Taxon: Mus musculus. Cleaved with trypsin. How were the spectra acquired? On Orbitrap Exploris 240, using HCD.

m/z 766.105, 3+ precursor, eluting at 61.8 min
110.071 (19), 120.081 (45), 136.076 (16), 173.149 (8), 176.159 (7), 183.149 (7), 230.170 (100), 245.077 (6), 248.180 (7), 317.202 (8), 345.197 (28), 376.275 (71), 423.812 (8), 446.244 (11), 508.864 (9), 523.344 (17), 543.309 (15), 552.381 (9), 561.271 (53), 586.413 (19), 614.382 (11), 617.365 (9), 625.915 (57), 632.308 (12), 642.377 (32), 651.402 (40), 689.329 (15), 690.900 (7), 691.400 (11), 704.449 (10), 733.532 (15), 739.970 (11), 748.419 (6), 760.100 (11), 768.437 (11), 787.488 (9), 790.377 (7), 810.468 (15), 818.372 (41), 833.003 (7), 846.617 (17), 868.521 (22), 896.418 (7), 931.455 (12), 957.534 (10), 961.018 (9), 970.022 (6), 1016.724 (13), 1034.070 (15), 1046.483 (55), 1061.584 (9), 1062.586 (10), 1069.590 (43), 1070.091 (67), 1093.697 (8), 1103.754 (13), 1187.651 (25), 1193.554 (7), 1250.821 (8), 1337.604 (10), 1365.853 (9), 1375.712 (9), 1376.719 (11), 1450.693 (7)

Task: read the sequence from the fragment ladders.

The 3+ precursor ion, m/z 766.105, has neutral mass 2295.293 Da.

Reading from the C-terminal end, the y series starts at water plus a proton (19.018):
y1 376.275: +357.257 = K(+229.16)
y2 733.532: +357.257 = K(+229.16)
y3 846.617: +113.085 = L/I
y5 1016.724: +170.107 = perhaps A + V, or G + L/I (order unknown)
y6 1103.754: +87.030 = S
y7 1250.821: +147.067 = F
y8 1365.853: +115.032 = D
Gap from the last y ion to MH+: 930.45 = a gap of unknown composition

b ions: N-terminus first, starting mass one proton (1.007):
b1 317.202: +316.195 = S with the terminal +229.16
b2 446.244: +129.042 = E
b3 561.271: +115.027 = D
b4 632.308: +71.037 = A
b5 689.329: +57.021 = G
b6 818.372: +129.043 = E
b7 931.455: +113.083 = L/I
b8 1046.483: +115.028 = D
b9 1193.554: +147.071 = F
b11 1337.604: +144.050 = perhaps G + S (order unknown)
b12 1450.693: +113.089 = L/I
(MH+ - H2O) less the final b ion: 827.60 = a gap of unknown composition

Joining the ladders at b 1337.604 and y 1016.724: 57.02 = G

Answer: the peptide is [+229.1629]-SEDAGELDFSGLLK[+229.1629]K[+229.1629], with calculated mass 2295.293 Da. The masses do not tell L from I, so that choice is not read from the ladders.

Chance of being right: 99%
Peak assignments:
y1 376.275
y2 733.532
y3 846.617
y3 2+ 423.812
y5 1016.724
y5 2+ 508.864
y6 1103.754
y6 2+ 552.381
y7 1250.821
y7 2+ 625.915
y8 1365.853
y9 2+ 739.970
y11 2+ 833.003
y12 2+ 868.521
b1 317.202
b2 446.244
b3 561.271
b4 632.308
b5 689.329
b6 818.372
b7 931.455
b8 1046.483
b9 1193.554
b11 1337.604
b12 1450.693
b14 2+ 961.018
a6 790.377
precursor-H2O 3+ 760.100
internal-ED 245.077
imm F 120.081
cleaved tag 230.170